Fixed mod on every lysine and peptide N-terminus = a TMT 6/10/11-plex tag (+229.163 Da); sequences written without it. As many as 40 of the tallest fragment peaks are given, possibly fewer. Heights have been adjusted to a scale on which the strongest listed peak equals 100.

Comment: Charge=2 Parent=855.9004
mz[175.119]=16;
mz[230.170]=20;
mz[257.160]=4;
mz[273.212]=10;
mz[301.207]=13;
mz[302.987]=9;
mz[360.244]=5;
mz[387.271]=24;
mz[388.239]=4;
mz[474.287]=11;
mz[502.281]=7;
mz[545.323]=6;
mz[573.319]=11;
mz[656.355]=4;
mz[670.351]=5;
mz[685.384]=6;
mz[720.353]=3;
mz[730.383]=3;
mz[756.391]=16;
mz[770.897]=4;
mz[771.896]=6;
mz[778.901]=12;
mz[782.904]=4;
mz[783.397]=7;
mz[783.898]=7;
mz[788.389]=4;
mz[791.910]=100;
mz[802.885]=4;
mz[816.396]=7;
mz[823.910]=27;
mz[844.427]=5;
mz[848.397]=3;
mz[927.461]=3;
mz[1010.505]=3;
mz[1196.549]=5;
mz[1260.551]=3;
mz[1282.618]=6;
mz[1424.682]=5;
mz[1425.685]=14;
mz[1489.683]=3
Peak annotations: 175.119 y1 +R | 387.271 y3 +LV | 730.383 y6 +NND | 844.427 y7 +N | 301.207 b1 +A | 388.239 b2 +S | 502.281 b3 +N | 573.319 b4 +A | 720.353 b5 +M[Oxidation] | 257.160 y2-NH3 | 927.461 y8-CH4SO | 656.355 b5-CH4SO | 1260.551 b10-CH4SO | 273.212 a1 | 360.244 a2 | 474.287 a3 | 545.323 a4 | 823.910 prec-CH4SO^2 | 230.170 tag ion
Candidate peptides: {"ASNAM[Oxidation]M[Oxidation]NNNDLVR": "secure"}
Molecular formula: C64[13C]4H116N21[15N]O25S2 | Monoisotopic mass: 1709.8028 Da | Intensity explained: 44% | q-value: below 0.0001 | Protein: Tropomodulin 1 (TMOD1, A0A9L0T5M2) | Measured neutral mass: 1709.786 Da | Residues whose order the peaks leave open: N8-D10, L11-V12

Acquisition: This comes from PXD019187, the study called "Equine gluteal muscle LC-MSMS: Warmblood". Sample origin: Equus caballus. The proteins had been digested by trypsin. Acquisition was done on Q Exactive HF.